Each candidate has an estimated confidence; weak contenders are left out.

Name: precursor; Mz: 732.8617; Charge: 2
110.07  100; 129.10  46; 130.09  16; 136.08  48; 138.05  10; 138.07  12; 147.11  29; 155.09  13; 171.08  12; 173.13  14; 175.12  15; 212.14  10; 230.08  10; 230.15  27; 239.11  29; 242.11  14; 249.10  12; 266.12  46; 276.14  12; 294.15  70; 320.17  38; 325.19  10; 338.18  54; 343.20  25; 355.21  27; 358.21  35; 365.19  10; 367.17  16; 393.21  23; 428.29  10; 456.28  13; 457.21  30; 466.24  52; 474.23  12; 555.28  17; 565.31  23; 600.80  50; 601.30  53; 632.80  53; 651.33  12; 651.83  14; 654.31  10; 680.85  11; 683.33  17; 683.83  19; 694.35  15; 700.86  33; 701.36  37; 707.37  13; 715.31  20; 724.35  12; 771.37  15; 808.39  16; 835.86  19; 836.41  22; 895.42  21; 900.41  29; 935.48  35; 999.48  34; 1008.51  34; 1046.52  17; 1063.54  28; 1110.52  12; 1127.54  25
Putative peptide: VTHQVESNLYM[Oxidation]K
Reliability: secure, 99%
Formula: C63H101N17O21S; Precursor error: +0.7 ppm; Bonds covered: 10 of 11; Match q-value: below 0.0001; Neutral mass: 1463.709 Da
Interpreted peaks: 110.07 [imm H], 129.10 [y1-18], 130.09 [y1-17], 136.08 [imm Y], 147.11 [y1], 173.13 [a2], 230.15 [y2-64], 239.11 [TH internal], 266.12 [HQ internal], 276.14 [y2-18], 294.15 [y2], 320.17 [b3-18], 338.18 [b3], 365.19 [HQV internal], 367.17 [THQ internal], 393.21 [y3-64], 457.21 [y3], 466.24 [b4], 565.31 [b5], 600.80 [y10-64^2], 601.30 [y10-64^2 iso1], 632.80 [y10^2], 651.33 [y11-64^2], 651.83 [y11-64^2 iso1], 683.33 [y11^2], 683.83 [y11^2 iso1], 694.35 [b6], 700.86 [prec-64^2], 701.36 [prec-64^2 iso1], 707.37 [y6-64], 724.35 [prec-17^2], 771.37 [y6], 836.41 [y7-64], 895.42 [b8], 900.41 [y7], 935.48 [y8-64], 999.48 [y8], 1008.51 [b9], 1063.54 [y9-64], 1127.54 [y9]

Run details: Organism: Mus musculus. Experimental condition: genotype: wild type; material: lung; extract: integral membrane fraction (carbonate-extracted); time: adult. Protein cleavage by trypsin.